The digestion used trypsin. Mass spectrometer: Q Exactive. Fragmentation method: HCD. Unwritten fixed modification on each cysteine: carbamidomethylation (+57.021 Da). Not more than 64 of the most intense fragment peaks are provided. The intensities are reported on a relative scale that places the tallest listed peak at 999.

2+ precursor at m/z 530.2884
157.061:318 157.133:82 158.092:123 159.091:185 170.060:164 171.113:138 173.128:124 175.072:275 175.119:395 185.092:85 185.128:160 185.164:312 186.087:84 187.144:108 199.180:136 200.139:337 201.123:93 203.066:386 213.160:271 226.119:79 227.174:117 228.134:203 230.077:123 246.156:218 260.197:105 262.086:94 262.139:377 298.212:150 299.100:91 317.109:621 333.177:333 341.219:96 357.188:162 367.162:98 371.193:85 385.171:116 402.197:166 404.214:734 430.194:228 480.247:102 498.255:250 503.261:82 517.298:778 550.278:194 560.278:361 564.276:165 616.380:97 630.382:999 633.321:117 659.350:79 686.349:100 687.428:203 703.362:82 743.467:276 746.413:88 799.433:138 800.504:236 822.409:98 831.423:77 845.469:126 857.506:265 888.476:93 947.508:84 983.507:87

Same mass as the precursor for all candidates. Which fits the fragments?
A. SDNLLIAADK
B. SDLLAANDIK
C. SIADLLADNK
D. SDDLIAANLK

A, i.e. SDNLLIAADK. Count the b and y ions that match: 10 for A, 3 for B, 2 for C and 4 for D.

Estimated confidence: confident, 99%
Labelled peaks:
- y_6, 630.382
- y_5, 517.298
- y_4, 404.214
- b_3, 317.109
- b_2, 203.066
- y_2, 262.139
- NL-CO internal, 200.139
- y_3, 333.177
- y_7, 743.467
- a_2, 175.072
- y_8, 857.506
- b_4, 430.194
- NL internal, 228.134
- a_4, 402.197
- IA internal, 185.128
- LIA internal, 298.212
- LL-CO internal, 199.180
- DN internal, 230.077
- LL internal, 227.174
- NLL internal, 341.219
- b_3-H2O, 299.100
- IAAD internal, 371.193
- IA-CO internal, 157.133